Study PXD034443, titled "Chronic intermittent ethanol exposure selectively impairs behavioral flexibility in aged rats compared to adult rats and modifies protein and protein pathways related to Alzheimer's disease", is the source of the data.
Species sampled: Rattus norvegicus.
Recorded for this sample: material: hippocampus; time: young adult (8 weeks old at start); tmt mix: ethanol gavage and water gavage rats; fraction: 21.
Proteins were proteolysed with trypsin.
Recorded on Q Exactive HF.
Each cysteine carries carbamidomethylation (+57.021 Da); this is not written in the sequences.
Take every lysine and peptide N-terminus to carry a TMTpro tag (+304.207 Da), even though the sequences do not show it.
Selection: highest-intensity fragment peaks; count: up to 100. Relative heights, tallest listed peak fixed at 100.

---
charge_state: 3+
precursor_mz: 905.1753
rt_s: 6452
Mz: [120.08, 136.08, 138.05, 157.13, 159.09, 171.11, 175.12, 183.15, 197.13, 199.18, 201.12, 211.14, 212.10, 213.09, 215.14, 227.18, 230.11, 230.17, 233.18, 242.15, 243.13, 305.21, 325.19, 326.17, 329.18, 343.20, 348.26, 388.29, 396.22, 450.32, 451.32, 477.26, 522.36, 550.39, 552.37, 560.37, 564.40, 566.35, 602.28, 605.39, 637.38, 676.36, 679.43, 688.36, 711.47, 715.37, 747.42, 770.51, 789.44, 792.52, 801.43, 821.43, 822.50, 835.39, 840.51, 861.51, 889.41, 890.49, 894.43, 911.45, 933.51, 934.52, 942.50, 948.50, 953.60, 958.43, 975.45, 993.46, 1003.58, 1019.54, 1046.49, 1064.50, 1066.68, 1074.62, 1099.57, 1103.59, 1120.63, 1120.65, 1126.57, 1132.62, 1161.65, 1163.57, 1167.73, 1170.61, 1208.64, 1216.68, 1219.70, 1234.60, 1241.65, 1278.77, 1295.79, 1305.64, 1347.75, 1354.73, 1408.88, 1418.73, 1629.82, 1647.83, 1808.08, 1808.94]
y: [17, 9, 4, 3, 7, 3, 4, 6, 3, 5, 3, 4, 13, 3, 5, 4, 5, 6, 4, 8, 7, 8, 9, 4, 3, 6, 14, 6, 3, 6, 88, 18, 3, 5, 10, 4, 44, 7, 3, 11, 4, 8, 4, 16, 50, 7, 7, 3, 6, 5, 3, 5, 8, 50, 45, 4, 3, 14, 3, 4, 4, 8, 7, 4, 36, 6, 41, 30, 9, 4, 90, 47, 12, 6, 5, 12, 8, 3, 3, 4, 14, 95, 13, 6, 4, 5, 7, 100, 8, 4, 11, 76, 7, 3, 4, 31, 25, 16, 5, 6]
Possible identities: {"GDPNM[+15.9949]ASAVAAIQTLLEFLK": "99%"}
Explained intensity: 77% | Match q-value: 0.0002 | Taxon: Rattus norvegicus | Neutral mass: 2712.504 Da
What each peak is: 120.08: imm F; 171.11: internal AV; 197.13: internal TL-H2O; 199.18: internal LL-CO; 212.10: internal PN; 213.09: internal DP; 215.14: internal TL; 227.18: internal LL; 230.11: internal QT; 242.15: internal IQ; 243.13: internal LE; 305.21: whole tag; 325.19: internal IQT-H2O; 329.18: internal ASAV; 343.20: internal IQT; 451.32: y1+; 477.26: b2+; 564.40: y2+; 688.36: b4+; 711.47: y3+; 822.50: y4-H2O+; 835.39: b5+; 840.51: y4+; 889.41: b6-NH3+; 953.60: y5+; 975.45: b7-H2O+; 993.46: b7+; 1046.49: b8-H2O+; 1064.50: b8+; 1066.68: y6+; 1099.57: b9-CH4SO+; 1163.57: b9+; 1167.73: y7+; 1170.61: b10-CH4SO+; 1234.60: b10+; 1241.65: b11-CH4SO+; 1278.77: y8-NH3+; 1295.79: y8+; 1305.64: b11+; 1354.73: b12-CH4SO+; 1408.88: y9+; 1418.73: b12+; 1629.82: b14-H2O+; 1647.83: b14+; 1808.08: y14+
Apparently also in the isolation window: IEAELQDICSDVLELLDK (3+), giving 566.35: y2+; 679.43: y3+; 747.42: b4+; 792.52: y4+; 1103.59: b7+; 1216.68: b8+